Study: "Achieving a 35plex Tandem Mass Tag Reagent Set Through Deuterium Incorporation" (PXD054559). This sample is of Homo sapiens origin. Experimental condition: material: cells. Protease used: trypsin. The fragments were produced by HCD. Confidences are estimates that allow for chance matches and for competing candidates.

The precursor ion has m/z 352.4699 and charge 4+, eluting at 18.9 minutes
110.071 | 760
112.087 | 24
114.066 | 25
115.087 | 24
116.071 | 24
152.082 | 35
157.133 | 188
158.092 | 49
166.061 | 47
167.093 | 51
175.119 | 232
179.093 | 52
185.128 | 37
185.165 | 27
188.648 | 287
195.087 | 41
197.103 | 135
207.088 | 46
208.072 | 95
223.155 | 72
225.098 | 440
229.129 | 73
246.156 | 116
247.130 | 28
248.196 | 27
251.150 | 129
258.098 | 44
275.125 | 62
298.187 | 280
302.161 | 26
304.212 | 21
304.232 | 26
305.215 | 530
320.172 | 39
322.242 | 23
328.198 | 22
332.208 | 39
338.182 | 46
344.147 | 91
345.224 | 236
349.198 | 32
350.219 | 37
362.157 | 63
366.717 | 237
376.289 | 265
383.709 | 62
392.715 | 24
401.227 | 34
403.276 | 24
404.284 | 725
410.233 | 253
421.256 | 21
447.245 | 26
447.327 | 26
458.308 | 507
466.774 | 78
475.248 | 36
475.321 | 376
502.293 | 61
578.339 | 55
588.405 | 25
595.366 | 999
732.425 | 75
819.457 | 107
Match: [TMTpro]-VALSHHLVAR (confidence 0.99)
Modified residues: a TMTpro tag on the N-terminus
Chemical formula: C57[13C]7H108N18[15N]2O15
Calculated mass: 1405.8479 Da
Precursor error: +1.9 ppm
Bonds covered: 9 of 9
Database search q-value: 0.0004
Protein: Clustered mitochondria protein homolog (CLUH, O75153)
Taxon: Homo sapiens
Precursor neutral mass: 1405.850 Da
Marked peaks: 110.07 H immonium | 112.09 R-NH3 immonium | 157.13 internal AL-CO | 158.09 y1-NH3 | 175.12 y1 | 185.13 internal AL | 197.10 internal SH-CO | 207.09 internal SH-H2O | 223.16 internal HL-CO | 225.10 internal SH | 229.13 y2-NH3 | 246.16 y2 | 247.13 internal HH-CO | 251.15 internal HL | 275.13 internal HH | 298.19 y5^2+ | 305.22 whole tag | 320.17 internal LSH-H2O | 328.20 y3-NH3 | 338.18 internal LSH | 344.15 internal SHH-H2O | 345.22 y3 | 350.22 internal HLV | 362.16 internal SHH | 366.72 y6^2+ | 376.29 a1 | 401.23 y7-H2O^2+ | 404.28 b1 | 410.23 y7^2+ | 421.26 internal HLVA | 447.33 a2 | 458.31 y4 | 466.77 y8^2+ | 475.32 b2 | 502.29 y9^2+ | 578.34 y5-NH3 | 588.41 b3 | 595.37 y5 | 732.43 y6 | 819.46 y7